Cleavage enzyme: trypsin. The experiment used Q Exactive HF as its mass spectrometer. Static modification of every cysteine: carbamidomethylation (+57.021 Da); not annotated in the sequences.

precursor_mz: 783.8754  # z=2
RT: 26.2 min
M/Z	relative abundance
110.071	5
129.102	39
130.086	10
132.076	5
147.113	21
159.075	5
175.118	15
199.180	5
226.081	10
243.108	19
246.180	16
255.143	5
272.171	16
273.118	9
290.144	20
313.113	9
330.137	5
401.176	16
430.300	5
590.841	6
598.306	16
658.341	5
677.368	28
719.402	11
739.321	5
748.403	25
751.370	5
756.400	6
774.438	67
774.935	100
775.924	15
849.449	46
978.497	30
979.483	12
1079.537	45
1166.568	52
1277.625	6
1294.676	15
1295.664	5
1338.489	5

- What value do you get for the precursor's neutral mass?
  First m/z − 1.00728, then × 2: 1565.736 Da.

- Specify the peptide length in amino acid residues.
  It contains 15 residues.

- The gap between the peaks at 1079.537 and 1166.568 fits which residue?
  For a gap of 87.031, the match is serine (S), with residue mass 87.032.

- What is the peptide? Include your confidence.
  ASNQSTETASCAIVK (99%)

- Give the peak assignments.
  y1+ (147.11); y2+ (246.18); y4+ (430.30); y6+ (677.37); y7+ (748.40); y8+ (849.45); y9+ (978.50); y10+ (1079.54); y11+ (1166.57); b2+ (159.08); b3+ (273.12); b4+ (401.18); y1-H2O+ (129.10); y1-NH3+ (130.09); NQ internal (243.11); SNQ internal (330.14)

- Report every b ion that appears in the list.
  b2, b3 and b4.

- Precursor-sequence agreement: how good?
  The expected m/z is 783.8750, making the error +0.5 ppm.

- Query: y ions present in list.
  y1, y2, y4, y6, y7, y8, y9, y10 and y11.